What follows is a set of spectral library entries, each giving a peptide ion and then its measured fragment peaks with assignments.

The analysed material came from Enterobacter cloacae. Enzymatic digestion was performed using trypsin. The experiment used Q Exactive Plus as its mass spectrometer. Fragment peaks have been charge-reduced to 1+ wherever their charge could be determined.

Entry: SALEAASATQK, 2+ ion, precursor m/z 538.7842
84.045	4	imm. E-H2O
84.082	6	imm. K-NH3
86.097	100	imm. L/I
101.072	5	imm. Q
102.056	6	imm. E
110.072	6	?
129.103	10	y1-H2O
130.087	3	y1-NH3
131.082	18	a2
133.043	9	?
135.039	6	?
147.113	7	y1
157.134	3	?
159.077	17	b2
167.056	6	?
171.077	8	?
175.119	9	?
183.114	10	?
197.129	5	?
201.124	21	?
215.140	6	?
229.119	32	?
243.134	7	?
245.077	8	?
257.126	3	?
272.161	5	b3
299.061	20	?
301.060	17	?
349.173	12	?
358.161	20	?
361.027	4	?
376.215	3	?
390.212	17	?
417.036	9	?
425.241	3	?
459.229	3	?
460.204	7	?
477.232	12	?
489.280	5	?
490.283	13	?
530.740	6	?
534.290	4	y5
578.237	5	?
587.280	7	?
588.266	19	?
602.328	6	?
605.292	21	?
653.347	18	?
659.352	15	?
676.364	13	y7
718.375	19	?
754.396	6	?
755.395	6	?
756.400	10	?
772.433	4	?
800.455	4	?
805.406	17	y8
825.460	4	?
829.407	8	?
847.417	29	?
916.426	9	?
918.493	5	y9
962.445	39	?
970.530	8	?
Probability correct: 0.99

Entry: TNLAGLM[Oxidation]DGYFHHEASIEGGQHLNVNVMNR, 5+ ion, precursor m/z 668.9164
240.135	9	?
242.150	6	internal LAG
258.144	7	?
261.157	7	?
284.161	10	?
285.008	5	?
286.176	5	?
299.060	8	?
311.172	20	b3-H2O
329.182	32	b3
332.197	8	?
341.014	11	?
355.068	34	?
355.197	13	?
359.026	100	?
420.204	12	y3
429.089	16	?
430.090	19	?
431.088	23	?
442.268	18	?
448.213	6	?
519.274	10	y4
548.789	10	y9²⁺
549.265	17	?
560.283	7	?
633.315	16	y5
661.333	6	?
680.303	26	?
725.351	11	y13-H2O²⁺
732.388	9	y6
764.357	6	?
781.352	69	?
834.918	6	?
846.426	38	y7
869.936	7	y16²⁺
894.435	86	?
903.099	7	?
903.419	11	b25³⁺
959.512	22	y8
1007.522	31	?
1078.566	14	?
1105.528	6	?
1166.563	7	?
1179.602	6	?
1338.672	46	y12
1345.584	10	?
1406.696	12	?
1446.634	24	?
1467.714	30	y13
1477.733	20	?
1559.732	20	?
1867.918	10	y17
1986.046	18	?
2004.970	22	y18
2142.036	6	y19
2452.171	10	y21
2491.178	6	y22-H2O
2509.183	40	y22
2606.208	7	y23-H2O
2624.206	64	y23
2753.243	6	y24-H2O
2771.244	48	y24
2941.352	20	y26
3012.391	13	y27
Probability correct: 0.99